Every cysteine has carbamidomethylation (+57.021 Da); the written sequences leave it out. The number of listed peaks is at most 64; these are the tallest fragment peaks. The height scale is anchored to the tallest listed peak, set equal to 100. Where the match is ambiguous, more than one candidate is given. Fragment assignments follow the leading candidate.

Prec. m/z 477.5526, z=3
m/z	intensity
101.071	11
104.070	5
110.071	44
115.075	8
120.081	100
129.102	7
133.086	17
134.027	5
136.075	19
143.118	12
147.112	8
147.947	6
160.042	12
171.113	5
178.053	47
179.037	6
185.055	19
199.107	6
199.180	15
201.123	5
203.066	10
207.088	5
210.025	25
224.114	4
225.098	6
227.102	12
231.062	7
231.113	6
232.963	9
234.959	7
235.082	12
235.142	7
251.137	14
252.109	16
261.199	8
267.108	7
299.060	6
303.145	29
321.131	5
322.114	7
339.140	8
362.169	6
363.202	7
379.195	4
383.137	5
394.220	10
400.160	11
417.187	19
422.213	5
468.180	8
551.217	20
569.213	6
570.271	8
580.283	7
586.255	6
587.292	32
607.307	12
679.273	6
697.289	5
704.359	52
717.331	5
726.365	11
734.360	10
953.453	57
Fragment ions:
y2	303.15
y3	417.19
y5	587.29
y6	734.36
b3	339.14
b4	468.18
b6	697.29
y3-NH3	400.16
y5-NH3	570.27
y6-NH3	717.33
b2-NH3	185.06
b3-H2O	321.13
b3-NH3	322.11
b5-H2O	551.22
b6-H2O	679.27
internal-GINH	422.21
immonium Q	101.07
immonium H	110.07
immonium F	120.08
Sequences that fit:
#1 NSHETQFGINHF: 0.95
Theoretical neutral mass: 1429.6375 Da; Precursor error: -1.1 ppm; Bonds covered: 6 of 11; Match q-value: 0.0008; Protein: Unconventional myosin-VIIa (Myo7a, P97479); Residues: 543-554; Taxon: Mus musculus

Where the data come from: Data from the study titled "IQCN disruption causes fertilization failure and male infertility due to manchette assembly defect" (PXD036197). Origin (species): Mus musculus. The study examines how loss of the IQ-motif protein IQCN causes sperm head defects and fertilization failure. Calmodulin was immunoprecipitated from testes of wild-type and Iqcn knockout mice (two per group) and co-precipitated proteins were quantified label-free by LC-MS to find calmodulin-binding proteins altered by IQCN loss. Conditions of this sample: strain: C57BL/6J; material: testis; time: 8 weeks of age; extract: calmodulin immunoprecipitation eluate. Enzymatic digestion was performed using trypsin. The experiment used Q Exactive HF as its mass spectrometer. Peaks come from MaxQuant's processed lists, in which most multiply charged fragments are given as 1+.